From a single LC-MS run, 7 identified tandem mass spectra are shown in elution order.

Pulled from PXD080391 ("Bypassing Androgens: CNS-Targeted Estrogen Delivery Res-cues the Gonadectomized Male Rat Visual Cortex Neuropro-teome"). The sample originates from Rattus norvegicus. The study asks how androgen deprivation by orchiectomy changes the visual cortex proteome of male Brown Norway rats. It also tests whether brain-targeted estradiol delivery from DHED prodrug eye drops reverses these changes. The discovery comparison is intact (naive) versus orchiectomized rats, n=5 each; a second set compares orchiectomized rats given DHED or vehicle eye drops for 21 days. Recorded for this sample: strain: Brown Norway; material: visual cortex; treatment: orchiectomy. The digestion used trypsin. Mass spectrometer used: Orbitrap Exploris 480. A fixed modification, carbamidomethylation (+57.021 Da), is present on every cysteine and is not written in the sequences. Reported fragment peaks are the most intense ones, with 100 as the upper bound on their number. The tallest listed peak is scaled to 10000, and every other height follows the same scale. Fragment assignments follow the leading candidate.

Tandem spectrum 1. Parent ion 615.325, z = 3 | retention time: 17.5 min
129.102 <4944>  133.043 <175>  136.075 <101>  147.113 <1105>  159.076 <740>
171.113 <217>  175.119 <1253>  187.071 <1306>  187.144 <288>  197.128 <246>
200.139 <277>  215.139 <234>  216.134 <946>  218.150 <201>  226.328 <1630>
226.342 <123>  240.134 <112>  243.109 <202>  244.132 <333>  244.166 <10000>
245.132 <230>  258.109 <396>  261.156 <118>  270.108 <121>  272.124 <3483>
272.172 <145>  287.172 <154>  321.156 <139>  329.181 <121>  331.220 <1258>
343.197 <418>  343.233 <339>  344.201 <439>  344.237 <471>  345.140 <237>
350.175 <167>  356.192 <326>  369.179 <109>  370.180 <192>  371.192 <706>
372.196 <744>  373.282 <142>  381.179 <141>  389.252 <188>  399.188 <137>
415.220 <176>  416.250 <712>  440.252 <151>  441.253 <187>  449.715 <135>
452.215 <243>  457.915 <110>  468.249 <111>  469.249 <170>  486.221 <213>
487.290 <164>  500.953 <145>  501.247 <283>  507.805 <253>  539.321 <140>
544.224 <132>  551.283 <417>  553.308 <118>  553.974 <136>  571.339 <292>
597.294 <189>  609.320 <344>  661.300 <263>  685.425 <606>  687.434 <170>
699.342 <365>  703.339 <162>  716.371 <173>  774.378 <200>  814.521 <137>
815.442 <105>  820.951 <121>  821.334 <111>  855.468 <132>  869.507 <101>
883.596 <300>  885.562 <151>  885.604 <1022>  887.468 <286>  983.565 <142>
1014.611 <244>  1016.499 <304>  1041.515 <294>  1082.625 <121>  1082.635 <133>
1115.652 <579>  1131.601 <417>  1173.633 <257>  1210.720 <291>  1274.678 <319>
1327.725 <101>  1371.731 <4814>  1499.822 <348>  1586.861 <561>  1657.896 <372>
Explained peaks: [(159.08, "a2"), (175.12, "y1"), (187.07, "b2"), (258.11, "b3"), (287.17, "int(ASK)"), (331.22, "y2"), (345.14, "b4"), (371.19, "int(PTTA)"), (486.22, "int(PTTAD)"), (609.32, "precursor-H2O+++"), (1173.63, "y10"), (1274.68, "y11"), (1371.73, "y12"), (1499.82, "y13"), (1586.86, "y14"), (1657.90, "y15")]
Proposed peptides:
  GEASKPTTADNKVVDRR 0.99
Theoretical neutral mass: 1842.9548 Da
From protein: Microtubule-associated protein 6 (Map6, Q63560)
Location: 517-533
Taxon: Rattus norvegicus
Measured neutral mass: 1842.953 Da

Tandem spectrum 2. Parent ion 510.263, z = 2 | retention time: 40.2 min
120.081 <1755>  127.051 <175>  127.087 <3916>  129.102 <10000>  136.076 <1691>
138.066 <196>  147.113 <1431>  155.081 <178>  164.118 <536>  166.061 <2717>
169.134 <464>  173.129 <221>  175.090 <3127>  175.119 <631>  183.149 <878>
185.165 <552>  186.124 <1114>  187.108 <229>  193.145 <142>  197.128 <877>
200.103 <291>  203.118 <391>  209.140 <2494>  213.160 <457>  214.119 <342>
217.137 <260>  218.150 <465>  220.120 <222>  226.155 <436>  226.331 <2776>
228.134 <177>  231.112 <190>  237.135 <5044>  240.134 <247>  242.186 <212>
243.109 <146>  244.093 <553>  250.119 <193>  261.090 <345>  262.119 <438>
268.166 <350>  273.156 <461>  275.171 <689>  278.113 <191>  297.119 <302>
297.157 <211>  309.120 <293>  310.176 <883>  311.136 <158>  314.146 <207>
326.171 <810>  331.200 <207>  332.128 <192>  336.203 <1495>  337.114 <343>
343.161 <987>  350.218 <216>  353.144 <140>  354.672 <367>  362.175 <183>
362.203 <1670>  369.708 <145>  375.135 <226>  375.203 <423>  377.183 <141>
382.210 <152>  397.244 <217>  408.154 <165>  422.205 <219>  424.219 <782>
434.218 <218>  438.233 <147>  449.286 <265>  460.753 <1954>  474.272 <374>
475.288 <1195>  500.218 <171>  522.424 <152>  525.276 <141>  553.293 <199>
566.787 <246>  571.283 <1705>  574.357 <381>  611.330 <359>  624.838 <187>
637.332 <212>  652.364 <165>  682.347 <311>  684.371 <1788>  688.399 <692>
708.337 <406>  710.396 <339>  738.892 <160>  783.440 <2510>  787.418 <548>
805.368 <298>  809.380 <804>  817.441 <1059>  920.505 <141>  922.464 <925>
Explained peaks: [(175.09, "a2"), (218.15, "y2"), (275.17, "y3"), (332.13, "b3"), (362.20, "y4"), (475.29, "y5"), (574.36, "y6"), (688.40, "y7"), (817.44, "y8")]
Proposed peptides:
  AMENVLSGKA 0.90
Theoretical neutral mass: 1018.5117 Da
From protein: NADH dehydrogenase [ubiquinone] 1 alpha subcomplex subunit 2 (Ndufa2, D3ZS58)
Location: 89-98
Taxon: Rattus norvegicus
Measured neutral mass: 1018.511 Da
Probably mixed in: VHVIFNYK, 2+, precursor 510.29. Ions: y1 147.11, b2 237.14, y2 310.18, b3 336.20, y3 424.22, b4 449.29, y5 684.37, b6 710.40, y6 783.44, y7 920.51

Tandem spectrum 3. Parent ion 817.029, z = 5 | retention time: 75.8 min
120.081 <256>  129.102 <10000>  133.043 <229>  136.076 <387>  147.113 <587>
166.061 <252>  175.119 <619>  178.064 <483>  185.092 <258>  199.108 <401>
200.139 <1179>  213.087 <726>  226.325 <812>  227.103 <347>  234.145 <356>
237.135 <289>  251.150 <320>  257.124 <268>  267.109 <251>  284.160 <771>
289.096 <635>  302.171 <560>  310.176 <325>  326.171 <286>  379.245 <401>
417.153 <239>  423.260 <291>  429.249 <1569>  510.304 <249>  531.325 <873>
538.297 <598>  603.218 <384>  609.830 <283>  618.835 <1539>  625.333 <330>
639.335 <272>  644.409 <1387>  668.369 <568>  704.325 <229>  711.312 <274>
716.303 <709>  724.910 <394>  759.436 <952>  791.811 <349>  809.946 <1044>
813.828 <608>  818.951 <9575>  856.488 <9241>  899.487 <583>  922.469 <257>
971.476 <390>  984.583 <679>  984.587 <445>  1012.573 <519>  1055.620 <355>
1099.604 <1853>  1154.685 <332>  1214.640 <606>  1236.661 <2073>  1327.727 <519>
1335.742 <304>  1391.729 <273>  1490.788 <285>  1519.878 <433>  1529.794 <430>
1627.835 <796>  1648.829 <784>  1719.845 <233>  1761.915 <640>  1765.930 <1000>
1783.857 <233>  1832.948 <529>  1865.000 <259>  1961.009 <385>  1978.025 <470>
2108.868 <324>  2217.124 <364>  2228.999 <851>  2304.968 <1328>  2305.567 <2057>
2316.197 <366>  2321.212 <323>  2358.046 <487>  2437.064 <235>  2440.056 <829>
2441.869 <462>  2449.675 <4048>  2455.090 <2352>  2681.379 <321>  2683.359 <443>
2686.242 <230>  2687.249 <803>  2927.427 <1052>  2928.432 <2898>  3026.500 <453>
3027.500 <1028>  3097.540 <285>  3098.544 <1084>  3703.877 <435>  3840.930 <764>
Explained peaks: [(175.12, "y1"), (326.17, "int(PDL)"), (379.25, "b3"), (531.33, "y5"), (644.41, "y6"), (759.44, "y7"), (856.49, "y8"), (984.58, "y9"), (1055.62, "y10"), (1154.69, "y11"), (1391.73, "b11"), (1529.79, "y14"), (1648.83, "b13"), (1761.92, "b14"), (1765.93, "y16"), (1832.95, "b15"), (1865.00, "y17"), (1961.01, "b16"), (2217.12, "b18"), (2316.20, "b19"), (2681.38, "b22"), (2927.43, "b24"), (2928.43, "b24 isotope"), (3026.50, "b25"), (3027.50, "b25 isotope"), (3097.54, "b26")]
Proposed peptides:
  KIHEEEVRELQEQLAQQQVHVEMDVAKPDLTAALR 0.99
Theoretical neutral mass: 4080.1062 Da
From protein: Glial fibrillary acidic protein (Gfap, P47819)
Location: 200-234
Taxon: Rattus norvegicus
Measured neutral mass: 4080.109 Da

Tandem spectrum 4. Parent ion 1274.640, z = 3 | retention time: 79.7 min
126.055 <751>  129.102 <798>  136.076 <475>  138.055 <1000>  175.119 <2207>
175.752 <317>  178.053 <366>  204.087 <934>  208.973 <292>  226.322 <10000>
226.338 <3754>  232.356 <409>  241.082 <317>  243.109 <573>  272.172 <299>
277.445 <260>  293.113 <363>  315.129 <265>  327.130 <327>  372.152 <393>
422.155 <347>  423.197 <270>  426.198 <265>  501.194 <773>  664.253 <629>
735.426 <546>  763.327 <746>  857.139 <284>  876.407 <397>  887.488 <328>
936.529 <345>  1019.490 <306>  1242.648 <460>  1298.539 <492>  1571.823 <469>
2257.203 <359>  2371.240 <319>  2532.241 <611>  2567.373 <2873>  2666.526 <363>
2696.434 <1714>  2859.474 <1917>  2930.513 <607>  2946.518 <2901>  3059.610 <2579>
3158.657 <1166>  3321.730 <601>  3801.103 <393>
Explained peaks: [(136.08, "imm. Y"), (175.12, "y1"), (243.11, "b3"), (293.11, "int(EY)"), (315.13, "int(GQE)"), (372.15, "b4"), (422.16, "int(EEY)"), (501.19, "b5"), (664.25, "b6"), (763.33, "b7"), (876.41, "b8"), (936.53, "y16++"), (2257.20, "y19"), (2371.24, "y20"), (2567.37, "y22"), (2696.43, "y23"), (2859.47, "y24"), (2946.52, "y25"), (3059.61, "y26"), (3158.66, "y27"), (3321.73, "y28")]
Proposed peptides:
  GGQEEYVLSYEPVNQQEVNYTRPVIILGPMKDR 0.90
Theoretical neutral mass: 3820.9094 Da
From protein: Disks large homolog 1 (Dlg1, Q62696)
Location: 701-733
Taxon: Rattus norvegicus
Measured neutral mass: 3820.898 Da

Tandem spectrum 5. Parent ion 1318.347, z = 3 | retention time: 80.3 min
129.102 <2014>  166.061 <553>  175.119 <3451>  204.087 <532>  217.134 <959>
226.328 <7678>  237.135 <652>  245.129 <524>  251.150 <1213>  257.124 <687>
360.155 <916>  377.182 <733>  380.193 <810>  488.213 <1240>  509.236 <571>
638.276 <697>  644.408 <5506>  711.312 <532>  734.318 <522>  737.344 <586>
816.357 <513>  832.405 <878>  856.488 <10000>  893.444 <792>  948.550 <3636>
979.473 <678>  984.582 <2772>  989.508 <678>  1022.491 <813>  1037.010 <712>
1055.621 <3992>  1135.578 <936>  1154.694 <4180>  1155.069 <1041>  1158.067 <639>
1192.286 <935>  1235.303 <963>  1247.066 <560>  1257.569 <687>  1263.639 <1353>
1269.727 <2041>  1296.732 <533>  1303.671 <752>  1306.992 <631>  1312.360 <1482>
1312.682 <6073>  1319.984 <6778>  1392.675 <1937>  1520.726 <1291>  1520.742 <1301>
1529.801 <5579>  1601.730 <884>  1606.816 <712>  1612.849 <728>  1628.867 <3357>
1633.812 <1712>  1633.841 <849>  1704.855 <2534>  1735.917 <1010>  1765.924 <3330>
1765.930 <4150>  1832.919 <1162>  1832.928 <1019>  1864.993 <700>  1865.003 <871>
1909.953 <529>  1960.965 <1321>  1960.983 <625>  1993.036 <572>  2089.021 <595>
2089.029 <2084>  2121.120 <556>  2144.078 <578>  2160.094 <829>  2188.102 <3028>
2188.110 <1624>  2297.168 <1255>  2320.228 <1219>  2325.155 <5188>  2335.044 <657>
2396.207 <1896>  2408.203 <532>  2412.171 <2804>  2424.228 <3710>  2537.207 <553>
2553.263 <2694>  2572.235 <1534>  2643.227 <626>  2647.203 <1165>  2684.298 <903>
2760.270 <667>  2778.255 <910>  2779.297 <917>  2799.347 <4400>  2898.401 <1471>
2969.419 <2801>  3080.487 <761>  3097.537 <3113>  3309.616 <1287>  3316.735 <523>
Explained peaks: [(175.12, "y1"), (237.14, "int(VH)"), (251.15, "b2"), (257.12, "int(QQ)"), (380.19, "b3"), (509.24, "b4"), (638.28, "b5"), (644.41, "y6"), (737.34, "b6"), (856.49, "y8"), (893.44, "b7"), (984.58, "y9"), (1022.49, "b8"), (1055.62, "y10"), (1135.58, "b9"), (1154.69, "y11"), (1263.64, "b10"), (1269.73, "y12"), (1392.68, "b11"), (1520.74, "b12"), (1529.80, "y14"), (1628.87, "y15"), (1633.81, "b13"), (1704.86, "b14"), (1765.92, "y16"), (1832.92, "b15"), (1864.99, "y17"), (1960.97, "b16"), (1993.04, "y18"), (2089.03, "b17"), (2121.12, "y19"), (2160.09, "a18"), (2188.10, "b18"), (2297.17, "a19"), (2325.16, "b19"), (2424.23, "b20"), (2553.26, "b21"), (2684.30, "b22"), (2799.35, "b23"), (2898.40, "b24"), (2969.42, "b25"), (3080.49, "b26-NH3"), (3097.54, "b26"), (3309.62, "b28")]
Proposed peptides:
  IHEEEVRELQEQLAQQQVHVEMDVAKPDLTAALR 0.99
Theoretical neutral mass: 3952.0113 Da
From protein: Glial fibrillary acidic protein (Gfap, P47819)
Location: 201-234
Taxon: Rattus norvegicus
Measured neutral mass: 3952.019 Da

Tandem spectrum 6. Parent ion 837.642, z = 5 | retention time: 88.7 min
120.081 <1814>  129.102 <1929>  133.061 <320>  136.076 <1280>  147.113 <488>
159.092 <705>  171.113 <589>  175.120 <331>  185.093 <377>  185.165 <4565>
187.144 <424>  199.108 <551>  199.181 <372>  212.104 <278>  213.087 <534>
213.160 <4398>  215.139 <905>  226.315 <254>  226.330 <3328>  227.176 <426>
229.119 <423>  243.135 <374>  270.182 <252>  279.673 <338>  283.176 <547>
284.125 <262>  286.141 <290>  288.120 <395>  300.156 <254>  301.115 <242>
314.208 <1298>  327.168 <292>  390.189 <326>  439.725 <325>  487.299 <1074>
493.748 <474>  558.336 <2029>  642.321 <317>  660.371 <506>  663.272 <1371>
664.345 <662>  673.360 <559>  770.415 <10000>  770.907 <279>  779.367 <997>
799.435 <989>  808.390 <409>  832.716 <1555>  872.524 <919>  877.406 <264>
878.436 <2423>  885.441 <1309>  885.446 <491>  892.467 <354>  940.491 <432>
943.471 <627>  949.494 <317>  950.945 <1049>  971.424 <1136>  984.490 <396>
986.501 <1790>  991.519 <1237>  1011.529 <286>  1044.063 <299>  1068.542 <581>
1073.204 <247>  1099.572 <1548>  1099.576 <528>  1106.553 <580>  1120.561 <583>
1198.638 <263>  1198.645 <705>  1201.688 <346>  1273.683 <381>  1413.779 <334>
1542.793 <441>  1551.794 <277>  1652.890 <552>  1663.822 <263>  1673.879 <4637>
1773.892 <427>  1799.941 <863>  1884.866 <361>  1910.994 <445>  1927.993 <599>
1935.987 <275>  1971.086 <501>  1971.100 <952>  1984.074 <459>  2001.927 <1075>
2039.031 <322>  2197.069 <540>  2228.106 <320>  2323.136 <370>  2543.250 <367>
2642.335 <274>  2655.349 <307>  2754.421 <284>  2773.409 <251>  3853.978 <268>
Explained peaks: [(129.10, "y1-H2O"), (136.08, "imm. Y"), (147.11, "y1"), (159.09, "imm. W"), (185.17, "a2"), (213.16, "b2"), (279.67, "y5++"), (283.18, "int(PGK)"), (284.13, "int(PDA)"), (286.14, "int(DGL)"), (300.16, "int(TPT)"), (314.21, "b3"), (327.17, "int(PTQ)"), (487.30, "y4"), (493.75, "y9++"), (558.34, "y5"), (660.37, "int(PGKLYT)"), (673.36, "y6"), (770.42, "y7"), (770.91, "b14++"), (885.44, "y8"), (984.49, "b18-H2O++"), (1099.58, "y10"), (1198.65, "y11"), (1935.99, "y35++"), (1971.09, "y18"), (2197.07, "b20-NH3")]
Proposed peptides:
  VLTPTQVM[+15.9949]NRPSSISWDGLDPGKLYTLVLTDPDAPSRK 0.90
Theoretical neutral mass: 4183.1623 Da
From protein: Phosphatidylethanolamine-binding protein 1 (Pebp1, P31044)
Location: 40-77
Taxon: Rattus norvegicus
Measured neutral mass: 4183.174 Da

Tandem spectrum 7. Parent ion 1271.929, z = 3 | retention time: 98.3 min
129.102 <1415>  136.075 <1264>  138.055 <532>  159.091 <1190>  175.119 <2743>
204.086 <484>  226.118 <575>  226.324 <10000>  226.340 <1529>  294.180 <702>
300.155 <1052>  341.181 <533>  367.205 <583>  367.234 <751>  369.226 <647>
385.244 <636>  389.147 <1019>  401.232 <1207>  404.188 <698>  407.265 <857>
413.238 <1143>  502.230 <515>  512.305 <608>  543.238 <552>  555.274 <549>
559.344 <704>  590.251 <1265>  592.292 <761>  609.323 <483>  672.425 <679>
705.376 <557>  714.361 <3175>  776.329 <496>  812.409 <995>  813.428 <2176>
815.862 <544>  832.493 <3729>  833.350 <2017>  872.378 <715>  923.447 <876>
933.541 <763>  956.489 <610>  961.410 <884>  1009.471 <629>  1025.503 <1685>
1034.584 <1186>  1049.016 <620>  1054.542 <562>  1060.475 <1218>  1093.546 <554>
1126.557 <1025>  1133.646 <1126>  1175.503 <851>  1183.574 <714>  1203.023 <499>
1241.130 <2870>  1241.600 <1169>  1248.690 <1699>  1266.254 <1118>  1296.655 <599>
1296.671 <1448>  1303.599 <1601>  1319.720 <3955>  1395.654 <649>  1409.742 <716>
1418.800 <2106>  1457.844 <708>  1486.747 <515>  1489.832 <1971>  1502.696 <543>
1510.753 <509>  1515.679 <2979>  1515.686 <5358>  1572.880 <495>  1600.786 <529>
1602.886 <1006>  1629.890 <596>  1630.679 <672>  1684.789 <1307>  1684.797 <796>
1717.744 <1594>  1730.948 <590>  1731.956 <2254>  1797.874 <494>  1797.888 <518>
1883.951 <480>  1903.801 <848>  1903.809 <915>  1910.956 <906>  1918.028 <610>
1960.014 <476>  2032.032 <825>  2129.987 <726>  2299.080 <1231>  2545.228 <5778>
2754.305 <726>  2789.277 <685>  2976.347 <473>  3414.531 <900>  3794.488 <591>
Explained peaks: [(159.09, "imm. W"), (175.12, "y1"), (341.18, "int(PDK)"), (385.24, "int(TGLL)"), (389.15, "int(LCD)"), (401.23, "b3"), (404.19, "y3"), (502.23, "int(LLCD)"), (555.27, "b10-NH3++"), (590.25, "y5"), (592.29, "b11++"), (705.38, "b13++"), (714.36, "b6"), (776.33, "y6"), (813.43, "b7"), (815.86, "y14++"), (833.35, "y7"), (961.41, "y8"), (1025.50, "b9"), (1049.02, "b18++"), (1060.48, "y9"), (1126.56, "b10"), (1175.50, "y10"), (1183.57, "b11"), (1203.02, "y20++"), (1266.25, "precursor-NH3+++"), (1296.66, "b12"), (1303.60, "y11"), (1409.74, "b13"), (1515.68, "y13"), (1684.80, "b15"), (1717.74, "y15"), (1797.89, "b16"), (1903.81, "y16"), (1910.96, "b17"), (2129.99, "y18"), (2299.08, "b20"), (2754.31, "b24"), (2789.28, "y24")]
Proposed peptides:
  IMRPTDVPDTGLLCDLLWSDPDKDVQGWGENDR 0.99
Theoretical neutral mass: 3812.7774 Da
Measured neutral mass: 3812.765 Da